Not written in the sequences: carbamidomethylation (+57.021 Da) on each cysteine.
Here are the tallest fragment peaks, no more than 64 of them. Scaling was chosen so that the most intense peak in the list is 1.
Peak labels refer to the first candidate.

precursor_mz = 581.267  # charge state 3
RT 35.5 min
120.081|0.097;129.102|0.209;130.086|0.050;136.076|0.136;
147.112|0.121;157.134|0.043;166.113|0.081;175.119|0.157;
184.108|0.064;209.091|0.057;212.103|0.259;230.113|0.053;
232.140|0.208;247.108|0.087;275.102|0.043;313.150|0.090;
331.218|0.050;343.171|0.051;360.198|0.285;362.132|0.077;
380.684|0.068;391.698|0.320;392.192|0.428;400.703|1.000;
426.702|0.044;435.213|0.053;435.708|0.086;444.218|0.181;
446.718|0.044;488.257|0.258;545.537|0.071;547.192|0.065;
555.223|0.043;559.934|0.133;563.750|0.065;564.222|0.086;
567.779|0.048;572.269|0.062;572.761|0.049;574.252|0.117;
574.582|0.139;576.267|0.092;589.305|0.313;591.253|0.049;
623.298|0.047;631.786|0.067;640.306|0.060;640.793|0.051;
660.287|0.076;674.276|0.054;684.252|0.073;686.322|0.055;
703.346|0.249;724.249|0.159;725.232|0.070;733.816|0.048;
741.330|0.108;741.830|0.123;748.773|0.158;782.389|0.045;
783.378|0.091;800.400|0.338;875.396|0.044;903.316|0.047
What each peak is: 147.112: y1, 623.298: y5, 380.684: y6++, 875.396: y7, 576.267: y9++, 591.253: b5, 660.287: b11++, 733.816: b12++, 129.102: y1-H2O, 130.086: y1-NH3, 686.322: b6-H2O, 559.934: parent-CH4SO+++, 120.081: Imm-F, 136.076: Imm-Y
Candidate: RM(ox)TEGIYDHAEFEK
Confidence: 90%
Molecular formula: C75H112N20O26S; Monoisotopic mass: 1740.7777 Da; Explained intensity: 15%; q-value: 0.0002; Precursor neutral mass: 1740.779 Da

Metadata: Digestion of the proteins employed trypsin.